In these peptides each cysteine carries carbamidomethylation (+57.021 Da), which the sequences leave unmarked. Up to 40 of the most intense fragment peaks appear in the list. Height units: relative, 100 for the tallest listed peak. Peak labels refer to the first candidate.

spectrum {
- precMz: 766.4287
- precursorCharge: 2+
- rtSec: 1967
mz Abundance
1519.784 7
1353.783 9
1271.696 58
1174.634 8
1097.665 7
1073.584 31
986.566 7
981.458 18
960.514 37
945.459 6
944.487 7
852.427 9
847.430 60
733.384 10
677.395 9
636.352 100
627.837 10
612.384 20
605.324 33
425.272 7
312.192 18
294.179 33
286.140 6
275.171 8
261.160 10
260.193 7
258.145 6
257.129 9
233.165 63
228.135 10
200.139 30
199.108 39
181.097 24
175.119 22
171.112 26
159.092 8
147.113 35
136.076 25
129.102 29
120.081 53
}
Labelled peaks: F immonium 120.081; y_1-H2O 129.102; y_1 147.113; internal PT-CO 171.112; internal PT-H2O 181.097; internal PT 199.108; internal LN-CO 200.139; internal LN 228.135; a_2 233.165; y_2-NH3 258.145; b_2 261.160; y_2 275.171; internal IPT-H2O 294.179; internal IPT 312.192; y_6 605.324; y_12-NH3++ 627.837; y_12++ 636.352; y_7 733.384; y_8 847.430; y_9 960.514; y_10 1073.584; y_11 1174.634; y_12 1271.696
Candidates, best first:
1) FIPTLLNQGTTAQK (almost certain)
Mods: none; Chemical formula: C69H114N18O21; Matched intensity: 80%; Cleavages seen: 9 of 13; Measured neutral mass: 1530.843 Da; Stretches of unproven order: F1-I2, G9-A12

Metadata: The sample was taken from Homo sapiens. Conditions of this sample: run type: fraction series; strain: Hep3B; material: cells; health: hepatocellular carcinoma; method: Q Exactive, data-dependent LC-MS/MS; fraction: fraction 20. The peptide ions were fragmented by HCD.